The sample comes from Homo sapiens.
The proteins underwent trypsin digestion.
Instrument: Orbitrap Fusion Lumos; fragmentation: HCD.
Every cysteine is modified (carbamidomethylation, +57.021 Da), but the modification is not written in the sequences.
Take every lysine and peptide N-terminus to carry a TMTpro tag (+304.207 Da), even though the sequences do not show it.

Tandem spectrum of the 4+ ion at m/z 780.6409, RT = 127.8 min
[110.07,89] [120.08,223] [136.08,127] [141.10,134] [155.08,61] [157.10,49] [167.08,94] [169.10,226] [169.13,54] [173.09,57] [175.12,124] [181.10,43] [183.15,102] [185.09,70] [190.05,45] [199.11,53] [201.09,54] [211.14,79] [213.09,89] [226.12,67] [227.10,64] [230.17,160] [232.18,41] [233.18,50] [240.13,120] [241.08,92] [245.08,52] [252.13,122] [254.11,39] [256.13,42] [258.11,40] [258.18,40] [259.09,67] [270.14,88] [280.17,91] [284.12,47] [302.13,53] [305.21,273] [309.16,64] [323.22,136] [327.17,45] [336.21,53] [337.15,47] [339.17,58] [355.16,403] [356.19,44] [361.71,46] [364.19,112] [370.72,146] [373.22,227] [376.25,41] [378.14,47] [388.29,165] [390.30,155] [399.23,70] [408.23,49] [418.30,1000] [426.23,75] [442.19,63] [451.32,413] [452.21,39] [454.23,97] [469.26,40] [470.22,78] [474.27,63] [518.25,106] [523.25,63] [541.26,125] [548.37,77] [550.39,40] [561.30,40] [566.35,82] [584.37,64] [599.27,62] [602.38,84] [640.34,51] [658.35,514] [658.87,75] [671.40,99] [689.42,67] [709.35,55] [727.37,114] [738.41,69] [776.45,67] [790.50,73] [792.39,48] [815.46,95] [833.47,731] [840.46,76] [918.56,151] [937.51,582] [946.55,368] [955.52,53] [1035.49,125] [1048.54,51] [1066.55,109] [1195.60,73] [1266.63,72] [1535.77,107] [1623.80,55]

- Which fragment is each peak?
  - 141.10: int PA-CO
- 155.08: int AT-H2O
- 157.10: int PS-CO
- 167.08: int PS-H2O
- 169.10: int PA
- 173.09: int AT
- 175.12: y1
- 181.10: int TP-H2O
- 183.15: int LP-CO
- 185.09: int PS
- 199.11: int TP
- 201.09: int AE
- 211.14: int LP
- 227.10: int EP
- 240.13: int PAA
- 241.08: int EE-H2O
- 252.13: int PAT-H2O
- 256.13: int SPA
- 258.11: int AAD
- 259.09: int EE
- 270.14: int PAT
- 284.12: int DVS-H2O
- 302.13: int DVS
- 305.21: cleaved tag
- 355.16: int PAAD
- 356.19: y3-NH3
- 364.19: y7-H3PO4(2+)
- 373.22: y3
- 378.14: int PLS(+79.97)
- 390.30: a1
- 418.30: b1
- 454.23: int PAADV
- 469.26: y9-H3PO4(2+)
- 470.22: int PATAE
- 474.27: y4
- 518.25: y9(2+)
- 541.26: int PAADVS
- 561.30: y5
- 584.37: b3-H2O
- 599.27: int PATAEE
- 602.38: b3
- 640.34: y6-H2O
- 658.35: y6
- 671.40: b4-H2O
- 689.42: b4
- 727.37: y7-H3PO4
- 776.45: b5
- 815.46: b6-H2O
- 833.47: b6
- 840.46: y8-H3PO4
- 918.56: a7
- 937.51: y9-H3PO4
- 946.55: b7
- 1035.49: y9
- 1066.55: y10-H3PO4
- 1195.60: y11-H3PO4
- 1266.63: y12-H3PO4
- 1535.77: y15-H3PO4

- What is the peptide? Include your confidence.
    LPSSSGLPAADVSPATAEEPLS(+79.97)PSTPTR - firm, 99%